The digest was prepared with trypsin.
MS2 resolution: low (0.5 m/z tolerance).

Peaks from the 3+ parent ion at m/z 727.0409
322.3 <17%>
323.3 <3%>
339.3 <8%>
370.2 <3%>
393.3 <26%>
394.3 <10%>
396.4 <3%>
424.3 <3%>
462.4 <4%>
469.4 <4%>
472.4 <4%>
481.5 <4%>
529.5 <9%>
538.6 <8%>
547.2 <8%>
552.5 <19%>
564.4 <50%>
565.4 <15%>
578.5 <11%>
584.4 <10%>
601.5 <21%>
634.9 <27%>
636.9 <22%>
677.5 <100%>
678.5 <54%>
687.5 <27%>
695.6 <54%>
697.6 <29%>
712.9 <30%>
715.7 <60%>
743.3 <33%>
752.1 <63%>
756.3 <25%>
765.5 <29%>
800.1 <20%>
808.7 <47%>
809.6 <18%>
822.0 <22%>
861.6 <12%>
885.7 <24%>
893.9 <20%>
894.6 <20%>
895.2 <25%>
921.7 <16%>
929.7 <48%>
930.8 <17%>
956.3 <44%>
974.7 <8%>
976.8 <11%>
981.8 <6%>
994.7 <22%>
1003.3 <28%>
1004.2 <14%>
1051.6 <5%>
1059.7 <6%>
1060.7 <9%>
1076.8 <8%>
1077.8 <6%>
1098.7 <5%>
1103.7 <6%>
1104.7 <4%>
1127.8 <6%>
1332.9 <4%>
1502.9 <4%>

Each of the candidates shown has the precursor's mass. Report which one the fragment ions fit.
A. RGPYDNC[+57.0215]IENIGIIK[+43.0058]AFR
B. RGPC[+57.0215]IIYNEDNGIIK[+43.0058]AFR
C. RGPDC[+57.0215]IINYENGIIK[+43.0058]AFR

B, that is, RGPC[+57.0215]IIYNEDNGIIK[+43.0058]AFR.

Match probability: 90%
Peaks accounted for:
m/z 322.3: y2
m/z 339.3: y5^2
m/z 393.3: y3
m/z 424.3: y7^2
m/z 481.5: y8^2
m/z 552.5: b9^2
m/z 564.4: y4
m/z 565.4: y4 13C
m/z 584.4: b5
m/z 677.5: y5
m/z 678.5: y5 13C
m/z 695.6: b12^2
m/z 697.6: b6
m/z 752.1: b13^2
m/z 808.7: b14^2
m/z 893.9: b15^2
m/z 929.7: b16^2
m/z 1003.3: b17^2 or y17-H2O^2
m/z 1059.7: y9-NH3
m/z 1076.8: y9
m/z 1077.8: y9 13C
m/z 1103.7: b9
m/z 1104.7: b9 13C
m/z 1332.9: b11
m/z 1502.9: b13